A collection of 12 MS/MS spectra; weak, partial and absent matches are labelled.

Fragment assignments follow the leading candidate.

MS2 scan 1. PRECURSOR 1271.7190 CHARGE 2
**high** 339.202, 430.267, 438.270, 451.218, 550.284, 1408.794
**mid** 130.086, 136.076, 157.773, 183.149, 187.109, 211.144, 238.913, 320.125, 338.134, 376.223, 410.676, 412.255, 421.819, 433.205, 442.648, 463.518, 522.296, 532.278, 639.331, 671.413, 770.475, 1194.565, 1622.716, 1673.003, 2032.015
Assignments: 430.27 = y4, 671.41 = y6, 770.48 = y7, 1408.79 = y13, 187.11 = b2, 550.28 = b5, 130.09 = y1-NH3, 412.26 = y4-H2O, 532.28 = b5-H2O, 522.30 = a5, 183.15 = int PI-CO, 211.14 = int PI, 320.13 = int SSY-H2O, 338.13 = int SSY, 339.20 = int PIQ, 376.22 = int YLV, 438.27 = int VPIQ, 451.22 = int SSYL, 136.08 = imm Y
Top hit: VSSYLVPIQFPVNQSLVLQPSVK
Posterior probability: 0.90
Modifications: none

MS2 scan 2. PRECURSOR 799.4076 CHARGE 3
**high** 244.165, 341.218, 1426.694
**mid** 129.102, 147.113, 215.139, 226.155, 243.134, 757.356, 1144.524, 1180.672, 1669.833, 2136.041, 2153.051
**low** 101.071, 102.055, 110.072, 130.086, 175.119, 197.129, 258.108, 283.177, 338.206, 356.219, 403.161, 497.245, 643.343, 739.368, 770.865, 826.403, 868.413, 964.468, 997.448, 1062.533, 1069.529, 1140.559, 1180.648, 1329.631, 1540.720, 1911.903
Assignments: 147.11 = y1, 244.17 = y2, 243.13 = b2, 356.22 = b3, 2153.05 = b19, 129.10 = y1-H2O, 130.09 = y1-NH3, 226.16 = y2-H2O, 338.21 = b3-H2O, 2136.04 = b19-NH3, 102.06 = a1, 215.14 = a2, 258.11 = int EQ, 283.18 = int PGK, 101.07 = imm Q
Top hit: ELLEQNPGKFEELERAPGDPK
Posterior probability: 0.90
Modifications: none

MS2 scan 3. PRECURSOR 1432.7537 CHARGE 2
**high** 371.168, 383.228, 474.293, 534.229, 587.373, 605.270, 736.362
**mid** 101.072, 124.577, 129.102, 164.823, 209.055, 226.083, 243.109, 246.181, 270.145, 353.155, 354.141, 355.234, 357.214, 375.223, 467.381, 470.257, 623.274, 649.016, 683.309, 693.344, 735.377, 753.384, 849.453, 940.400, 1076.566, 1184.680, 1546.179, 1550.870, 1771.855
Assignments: 246.18 = y2, 375.22 = y3, 474.29 = y4, 587.37 = y5, 1184.68 = y11, 243.11 = b2, 371.17 = b3, 753.38 = b7, 129.10 = y1-H2O, 357.21 = y3-H2O, 226.08 = b2-NH3, 353.16 = b3-H2O, 354.14 = b3-NH3, 623.27 = b6-NH3, 735.38 = b7-H2O, 736.36 = b7-NH3, 849.45 = b8-NH3, 1076.57 = b10-NH3, 101.07 = a1, 270.15 = int PTA, 355.23 = int IIQ, 383.23 = int PTAI, 470.26 = int IQVE
Top hit: QNQPTAIIQVEDQNTGAIENIIVEVK
Posterior probability: 0.90
Modifications: none

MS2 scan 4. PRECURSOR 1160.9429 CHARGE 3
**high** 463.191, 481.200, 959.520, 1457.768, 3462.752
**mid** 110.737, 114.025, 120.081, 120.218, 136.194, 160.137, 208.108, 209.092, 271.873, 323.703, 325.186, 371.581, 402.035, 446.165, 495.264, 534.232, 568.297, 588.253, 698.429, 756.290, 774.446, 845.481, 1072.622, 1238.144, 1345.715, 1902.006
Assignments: 774.45 = y7, 845.48 = y8, 959.52 = y9, 1072.62 = y10, 1345.72 = y12, 1238.14 = y22++, 208.11 = b2-H2O, 209.09 = b2-NH3, 481.20 = b5-NH3, 325.19 = int PNL, 120.08 = imm F
Top hit: QPGNTAPNLIFLAVSPEEKESWINALNSAITR
Posterior probability: 0.60

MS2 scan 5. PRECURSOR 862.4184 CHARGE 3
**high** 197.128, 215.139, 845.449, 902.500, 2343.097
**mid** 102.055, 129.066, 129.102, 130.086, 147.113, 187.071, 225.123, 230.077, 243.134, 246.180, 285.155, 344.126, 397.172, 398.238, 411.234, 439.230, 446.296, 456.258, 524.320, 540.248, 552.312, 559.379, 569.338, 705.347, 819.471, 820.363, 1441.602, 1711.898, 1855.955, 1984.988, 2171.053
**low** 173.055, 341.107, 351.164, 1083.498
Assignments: 147.11 = y1, 246.18 = y2, 446.30 = y4, 559.38 = y5, 902.50 = y8, 1711.90 = y15, 1855.96 = y17, 1984.99 = y18, 2171.05 = y20, 2343.10 = y22, 243.13 = b2, 1441.60 = b14, 129.10 = y1-H2O, 130.09 = y1-NH3, 225.12 = b2-H2O, 397.17 = b4-H2O, 102.06 = a1, 215.14 = a2, 173.06 = int GD, 187.07 = int GE, 230.08 = int GDG, 344.13 = int PMD
Top hit: EIGDGEEGSGQRPEEIPMDLTVVK
Posterior probability: 0.90
Modifications: none

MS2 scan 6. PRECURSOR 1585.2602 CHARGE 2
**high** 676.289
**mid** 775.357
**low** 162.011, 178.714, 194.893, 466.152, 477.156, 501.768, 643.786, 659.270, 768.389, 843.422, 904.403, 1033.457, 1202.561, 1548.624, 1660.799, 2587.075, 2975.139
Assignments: 775.36 = b7, 1202.56 = b11
Top hit: QLEM[Oxidation]LSGDGVRLDSELRNMQDLVEDYK
Posterior probability: 0.40
Alternatives: QLEMLSGDGVRLDSELRNM[Oxidation]QDLVEDYK (confidence 0.20)

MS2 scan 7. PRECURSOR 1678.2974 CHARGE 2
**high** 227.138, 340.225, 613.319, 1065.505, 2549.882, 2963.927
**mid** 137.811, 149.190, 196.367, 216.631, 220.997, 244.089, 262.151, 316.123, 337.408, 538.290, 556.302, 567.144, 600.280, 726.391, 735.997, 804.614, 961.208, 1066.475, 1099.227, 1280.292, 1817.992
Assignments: 262.15 = y2, 1065.51 = y9, 227.14 = b2, 340.23 = b3, 556.30 = b5, 613.32 = b6, 726.39 = b7, 538.29 = b5-H2O, 600.28 = int PAAC[Carbamidomethyl]LS
Top hit: [Acetyl]-ALLSEGLDEVPAAC[Carbamidomethyl]LSPC[Carbamidomethyl]GPPNPTELFSESR
Posterior probability: 0.60

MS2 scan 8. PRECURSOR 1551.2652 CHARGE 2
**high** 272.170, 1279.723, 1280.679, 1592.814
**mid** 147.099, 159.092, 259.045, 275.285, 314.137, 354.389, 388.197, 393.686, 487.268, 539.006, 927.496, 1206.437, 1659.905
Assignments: 272.17 = y2, 927.50 = y8, 1279.72 = y12, 1592.81 = y15, 314.14 = int PSE, 159.09 = imm W
Top hit: VTAGWPSEPGQGDLNPESPAALGQDLLEPR
Posterior probability: 0.60

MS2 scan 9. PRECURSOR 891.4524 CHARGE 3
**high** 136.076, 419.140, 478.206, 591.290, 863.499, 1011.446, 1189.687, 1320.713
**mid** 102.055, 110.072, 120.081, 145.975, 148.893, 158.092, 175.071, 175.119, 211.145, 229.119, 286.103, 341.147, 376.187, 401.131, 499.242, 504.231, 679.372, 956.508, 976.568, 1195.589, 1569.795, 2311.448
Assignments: 175.12 = y1, 679.37 = y5, 863.50 = y7, 976.57 = y8, 1189.69 = y10, 1320.71 = y11, 175.07 = b2, 419.14 = b4, 158.09 = y1-NH3, 286.10 = b3-H2O, 401.13 = b4-H2O, 229.12 = int DL, 341.15 = int PNE, 478.21 = int PNEH, 591.29 = int PNEHI, 102.06 = imm E, 110.07 = imm H, 136.08 = imm Y
Top hit: SSEDLMVPNEHIMNVIAIYEVLR
Posterior probability: 0.90
Modifications: none

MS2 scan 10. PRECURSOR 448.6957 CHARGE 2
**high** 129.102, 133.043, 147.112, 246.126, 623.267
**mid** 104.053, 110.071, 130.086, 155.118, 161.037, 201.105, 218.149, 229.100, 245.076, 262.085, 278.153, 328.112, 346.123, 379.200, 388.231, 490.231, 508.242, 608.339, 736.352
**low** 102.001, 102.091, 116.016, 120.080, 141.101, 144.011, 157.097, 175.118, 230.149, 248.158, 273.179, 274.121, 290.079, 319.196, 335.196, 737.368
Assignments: 147.11 = y1, 278.15 = y2, 379.20 = y3, 508.24 = y4, 623.27 = y5, 736.35 = y6, 274.12 = b2, 129.10 = y1-H2O, 130.09 = y1-NH3, 490.23 = y4-H2O, 133.04 = a1, 246.13 = a2, 245.08 = int DE, 328.11 = int DET-H2O, 346.12 = int DET, 104.05 = imm M
Top hit: C[Carbamidomethyl]IDETMK
Posterior probability: 0.99
Modifications: carbamidomethylation on C1

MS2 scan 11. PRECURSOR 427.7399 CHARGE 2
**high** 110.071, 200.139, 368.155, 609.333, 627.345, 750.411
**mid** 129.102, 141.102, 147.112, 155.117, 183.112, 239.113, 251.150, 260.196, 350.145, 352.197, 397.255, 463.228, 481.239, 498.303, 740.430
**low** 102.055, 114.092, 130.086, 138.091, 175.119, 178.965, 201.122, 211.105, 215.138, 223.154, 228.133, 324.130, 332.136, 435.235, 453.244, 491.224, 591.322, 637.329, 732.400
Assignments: 147.11 = y1, 260.20 = y2, 397.26 = y3, 498.30 = y4, 627.35 = y5, 740.43 = y6, 228.13 = b2, 129.10 = y1-H2O, 130.09 = y1-NH3, 609.33 = y5-H2O, 211.11 = b2-NH3, 200.14 = a2, 223.15 = int HL-CO, 239.11 = int TH, 251.15 = int HL, 350.15 = int ETH-H2O, 352.20 = int THL, 368.16 = int ETH, 481.24 = int IETH, 102.06 = imm E, 110.07 = imm H
Top hit: NIETHLK
Posterior probability: 0.99
Modifications: none

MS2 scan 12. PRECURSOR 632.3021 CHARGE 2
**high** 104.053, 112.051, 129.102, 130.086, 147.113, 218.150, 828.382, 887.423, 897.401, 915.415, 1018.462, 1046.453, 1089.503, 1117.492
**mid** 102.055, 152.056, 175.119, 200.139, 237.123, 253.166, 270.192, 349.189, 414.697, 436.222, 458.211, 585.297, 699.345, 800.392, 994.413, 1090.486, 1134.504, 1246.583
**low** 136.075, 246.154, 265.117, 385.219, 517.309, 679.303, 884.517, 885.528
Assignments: 147.11 = y1, 218.15 = y2, 349.19 = y3, 436.22 = y4, 679.30 = y6, 994.41 = y9, 270.19 = b2, 385.22 = b3, 585.30 = b5, 699.35 = b6, 828.38 = b7, 414.70 = b7++, 915.42 = b8, 458.21 = b8++, 1046.45 = b9, 1117.49 = b10, 129.10 = y1-H2O, 130.09 = y1-NH3, 200.14 = y2-H2O, 253.17 = b2-NH3, 897.40 = b8-H2O, 800.39 = a7, 887.42 = a8, 1018.46 = a9, 1089.50 = a10, 102.06 = imm E, 104.05 = imm M
Top hit: LRDAENESMAK
Posterior probability: 0.99
Modifications: none

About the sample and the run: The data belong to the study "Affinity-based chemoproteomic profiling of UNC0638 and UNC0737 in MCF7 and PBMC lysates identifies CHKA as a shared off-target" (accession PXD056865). Sample source (organism): Homo sapiens. Affinity-based chemoproteomics was used to find protein targets of the G9a/GLP inhibitor UNC0638 and its inactive control UNC0737. A biotinylated UNC0638 analogue on streptavidin beads enriched binders from MCF7 or PBMC lysates pre-incubated with DMSO, UNC0638 or UNC0737 as competitors. Enzyme: trypsin. Instrument = Q Exactive. Fragment m/z values are singly charged equivalents where a charge could be assigned, and as recorded otherwise.